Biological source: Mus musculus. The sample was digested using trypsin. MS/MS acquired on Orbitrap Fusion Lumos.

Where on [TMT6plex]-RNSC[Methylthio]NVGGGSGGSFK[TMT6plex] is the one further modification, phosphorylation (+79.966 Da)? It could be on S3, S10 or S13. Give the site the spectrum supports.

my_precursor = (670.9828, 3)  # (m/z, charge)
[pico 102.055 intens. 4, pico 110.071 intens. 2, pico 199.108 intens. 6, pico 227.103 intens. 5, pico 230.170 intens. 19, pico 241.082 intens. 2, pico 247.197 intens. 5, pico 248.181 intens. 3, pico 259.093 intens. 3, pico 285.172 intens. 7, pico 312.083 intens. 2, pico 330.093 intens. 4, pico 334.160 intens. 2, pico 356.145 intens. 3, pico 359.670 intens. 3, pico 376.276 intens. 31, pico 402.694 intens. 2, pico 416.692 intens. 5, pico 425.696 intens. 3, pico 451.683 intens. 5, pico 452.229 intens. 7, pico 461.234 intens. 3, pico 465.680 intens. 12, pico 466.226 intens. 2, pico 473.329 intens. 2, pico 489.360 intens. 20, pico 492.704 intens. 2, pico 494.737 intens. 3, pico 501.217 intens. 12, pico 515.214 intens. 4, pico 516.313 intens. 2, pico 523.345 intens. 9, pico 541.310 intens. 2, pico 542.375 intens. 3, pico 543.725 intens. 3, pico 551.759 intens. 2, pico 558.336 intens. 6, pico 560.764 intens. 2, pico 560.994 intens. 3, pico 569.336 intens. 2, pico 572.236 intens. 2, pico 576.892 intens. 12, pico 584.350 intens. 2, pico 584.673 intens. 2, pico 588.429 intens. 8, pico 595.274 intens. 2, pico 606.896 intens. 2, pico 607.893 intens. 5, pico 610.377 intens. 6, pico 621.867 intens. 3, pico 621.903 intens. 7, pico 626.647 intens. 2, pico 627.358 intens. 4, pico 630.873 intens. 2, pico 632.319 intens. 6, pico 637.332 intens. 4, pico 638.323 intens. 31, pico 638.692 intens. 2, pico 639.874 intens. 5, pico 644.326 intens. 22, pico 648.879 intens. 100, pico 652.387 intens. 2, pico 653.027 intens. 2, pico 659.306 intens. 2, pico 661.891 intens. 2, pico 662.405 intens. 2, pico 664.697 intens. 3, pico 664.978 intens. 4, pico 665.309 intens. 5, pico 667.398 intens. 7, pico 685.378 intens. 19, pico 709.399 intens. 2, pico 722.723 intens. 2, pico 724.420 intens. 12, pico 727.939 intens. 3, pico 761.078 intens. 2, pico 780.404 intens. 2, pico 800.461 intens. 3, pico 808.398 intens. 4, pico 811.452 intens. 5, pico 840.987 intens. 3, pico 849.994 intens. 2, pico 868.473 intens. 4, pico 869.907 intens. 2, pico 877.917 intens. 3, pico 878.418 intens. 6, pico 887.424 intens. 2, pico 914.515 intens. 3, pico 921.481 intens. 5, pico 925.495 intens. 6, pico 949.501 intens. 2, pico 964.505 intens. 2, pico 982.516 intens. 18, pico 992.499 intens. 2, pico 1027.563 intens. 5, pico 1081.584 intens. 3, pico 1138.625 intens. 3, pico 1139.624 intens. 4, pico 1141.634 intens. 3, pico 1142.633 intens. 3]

The site of modification is S3; the peptide is [TMT6plex]-RNS[Phospho]C[Methylthio]NVGGGSGGSFK[TMT6plex]. The observation of b_5^2 at 465.680, y_8 at 925.495 and y_9 at 982.516 is consistent with S3 and inconsistent with S10. Agreement with b_5^2 at 465.680, y_5 at 724.420 and y_9 at 982.516 is found for S3 but not for S13.

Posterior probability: 99%
Peak assignments: 230.170 intact tag, 285.172 b_3-98^2, 334.160 b_3^2, 359.670 b_4-98^2, 376.276 y_1, 416.692 b_5-98^2, 465.680 b_5^2, 466.226 b_6-98^2, 494.737 b_7-98^2, 515.214 b_6^2, 523.345 y_2, 543.725 b_7^2, 551.759 b_9-98^2, 569.336 b_3-98, 572.236 b_8^2, 595.274 b_10-98^2, 610.377 y_3, 638.323 prec-98^3, 664.978 prec-18^3, 665.309 prec-17^3, 667.398 y_4, 724.420 y_5, 811.452 y_6, 868.473 y_7, 925.495 y_8, 964.505 y_9-18, 982.516 y_9, 1081.584 y_10